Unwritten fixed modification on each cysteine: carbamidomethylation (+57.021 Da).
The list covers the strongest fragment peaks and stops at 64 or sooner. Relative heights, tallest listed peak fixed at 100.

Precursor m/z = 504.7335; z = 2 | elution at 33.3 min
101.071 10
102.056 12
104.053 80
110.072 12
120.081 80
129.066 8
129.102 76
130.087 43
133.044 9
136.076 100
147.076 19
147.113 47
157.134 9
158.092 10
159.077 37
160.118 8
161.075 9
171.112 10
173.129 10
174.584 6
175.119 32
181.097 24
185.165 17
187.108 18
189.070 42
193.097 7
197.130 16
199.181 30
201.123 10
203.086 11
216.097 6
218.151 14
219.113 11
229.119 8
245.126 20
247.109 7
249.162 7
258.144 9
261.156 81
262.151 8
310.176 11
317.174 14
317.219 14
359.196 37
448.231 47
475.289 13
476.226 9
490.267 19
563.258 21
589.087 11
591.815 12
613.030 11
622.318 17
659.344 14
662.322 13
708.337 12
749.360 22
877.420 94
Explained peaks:
877.420 y_8+
104.053 imm. M
448.231 y_3+
189.070 b_2+
175.119 y_1+
749.360 y_6+
563.258 y_4+
245.126 y_2-NH3+
662.322 y_5+
158.092 y_1-NH3+
161.075 a_2+
258.144 internal ASV
262.151 y_2+
216.097 internal GAS
Best candidate: MGASVDWSR (secure, 99%)
Modified residues: none; Formula: C42H65N13O14S; Theoretical neutral mass: 1007.4495 Da; Cleavages seen: 8 of 8; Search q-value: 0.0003

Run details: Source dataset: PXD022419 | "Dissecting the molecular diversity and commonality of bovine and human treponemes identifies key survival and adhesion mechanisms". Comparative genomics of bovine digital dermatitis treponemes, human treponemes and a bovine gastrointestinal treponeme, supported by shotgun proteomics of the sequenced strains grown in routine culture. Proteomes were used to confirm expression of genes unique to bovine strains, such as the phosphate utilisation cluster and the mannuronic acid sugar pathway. Digest: trypsin. The mass spectrometer used for acquisition was Q Exactive.